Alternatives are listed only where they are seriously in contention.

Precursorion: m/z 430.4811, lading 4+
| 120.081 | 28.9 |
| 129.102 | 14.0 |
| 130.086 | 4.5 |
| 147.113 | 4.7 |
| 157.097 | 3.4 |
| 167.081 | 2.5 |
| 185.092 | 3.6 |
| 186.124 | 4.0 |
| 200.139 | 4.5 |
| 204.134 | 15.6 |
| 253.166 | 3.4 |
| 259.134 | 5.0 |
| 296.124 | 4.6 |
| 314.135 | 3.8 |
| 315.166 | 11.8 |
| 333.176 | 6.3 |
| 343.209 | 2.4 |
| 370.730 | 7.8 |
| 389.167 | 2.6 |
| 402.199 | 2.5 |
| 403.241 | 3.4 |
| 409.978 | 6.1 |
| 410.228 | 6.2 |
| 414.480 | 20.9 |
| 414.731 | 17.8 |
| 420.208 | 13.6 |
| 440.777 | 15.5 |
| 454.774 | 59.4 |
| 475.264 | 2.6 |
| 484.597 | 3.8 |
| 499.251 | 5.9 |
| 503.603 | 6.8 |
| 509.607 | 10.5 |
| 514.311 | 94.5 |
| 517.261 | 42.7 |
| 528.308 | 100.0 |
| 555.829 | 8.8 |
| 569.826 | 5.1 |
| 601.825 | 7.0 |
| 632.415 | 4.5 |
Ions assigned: y_1+ +K 147.113 | y_2+ +G 204.134 | y_3+ +E 333.176 | y_4+ +S 420.208 | y_5+ +P 517.261 | y_5++ 259.134 | b_6++ 370.730 | b_8++ +PA 454.774 | b_9++ +F 528.308 | b_10++ +M[+15.9949] 601.825 | y_1-H2O+ 129.102 | y_1-NH3+ 130.086 | y_2-H2O+ 186.124 | y_3-H2O+ 315.166 | y_4-H2O+ 402.199 | y_5-H2O+ 499.251 | b_2-NH3+ 253.166 | p-CH4SO++++ 414.480 | int(PS-CO) 157.097 | int(PS-H2O) 167.081 | int(PS) 185.092 | int(PSE-H2O) 296.124 | int(PSE) 314.135 | immonium F 120.081 | p-CH4SO++++ 13C 414.731
Sequences that fit: {"LRISNRPAFM[+15.9949]PSEGK": 0.50, "LRLSNRPAFM[+15.9949]PSEGK": 0.50}

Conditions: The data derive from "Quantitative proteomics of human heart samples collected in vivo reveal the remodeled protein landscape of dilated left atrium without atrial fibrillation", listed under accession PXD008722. This one is from Homo sapiens. Digestion of the proteins employed trypsin. The instrument in this experiment was Q Exactive; ions were fragmented by HCD.